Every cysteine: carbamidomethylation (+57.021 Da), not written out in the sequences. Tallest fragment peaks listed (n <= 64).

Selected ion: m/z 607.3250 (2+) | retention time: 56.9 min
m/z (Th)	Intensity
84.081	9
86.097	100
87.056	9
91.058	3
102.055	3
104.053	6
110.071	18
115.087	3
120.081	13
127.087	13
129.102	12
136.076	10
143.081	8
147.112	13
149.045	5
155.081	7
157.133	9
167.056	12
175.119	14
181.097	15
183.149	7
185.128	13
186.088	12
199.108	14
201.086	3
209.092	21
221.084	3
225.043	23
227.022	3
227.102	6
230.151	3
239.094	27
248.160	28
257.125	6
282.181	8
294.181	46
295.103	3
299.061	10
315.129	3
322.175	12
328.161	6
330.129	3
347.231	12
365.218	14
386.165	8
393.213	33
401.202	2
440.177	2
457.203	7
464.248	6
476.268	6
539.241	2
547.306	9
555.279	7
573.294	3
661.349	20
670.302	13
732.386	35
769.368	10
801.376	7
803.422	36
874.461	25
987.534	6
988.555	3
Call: EPLAAANAEVTK (confidence 0.99)
Chemical formula: C52H88N14O19 | Calculated mass: 1212.6350 Da | Error: +0.4 ppm | Bonds covered: 10 of 11 | Measured neutral mass: 1212.635 Da
Peak assignments:
m/z 84.08: immonium K-NH3
m/z 86.10: immonium L/I
m/z 87.06: immonium N
m/z 102.06: a1
m/z 115.09: internal AA-CO
m/z 129.10: y1-H2O
m/z 143.08: internal AA
m/z 147.11: y1
m/z 157.13: internal LA-CO
m/z 185.13: internal LA
m/z 186.09: internal AN
m/z 199.11: a2
m/z 201.09: internal AE
m/z 209.09: b2-H2O
m/z 227.10: b2
m/z 230.15: y2-H2O
m/z 248.16: y2
m/z 257.13: internal AAN
m/z 282.18: internal PLA
m/z 315.13: internal NAE
m/z 322.18: b3-H2O
m/z 328.16: internal AAAN
m/z 347.23: y3
m/z 386.17: internal ANAE
m/z 393.21: b4-H2O
m/z 401.20: internal AEVT
m/z 464.25: b5-H2O
m/z 476.27: y4
m/z 547.31: y5
m/z 661.35: y6
m/z 732.39: y7
m/z 803.42: y8
m/z 874.46: y9

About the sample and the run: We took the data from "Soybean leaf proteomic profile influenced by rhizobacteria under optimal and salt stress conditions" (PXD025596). Sample species: Glycine max. Leaf protein extracted with a plant total protein kit after methanol/acetone washes, tryptic digestion, shotgun LC-MS/MS on Orbitrap, Mascot search against soybean RefSeq. Conditions of this sample: material: leaf; setting: growth chamber, vermiculite; time: 28 days after planting. Protein digestion was performed with trypsin. Note that the instrument was Q Exactive HF.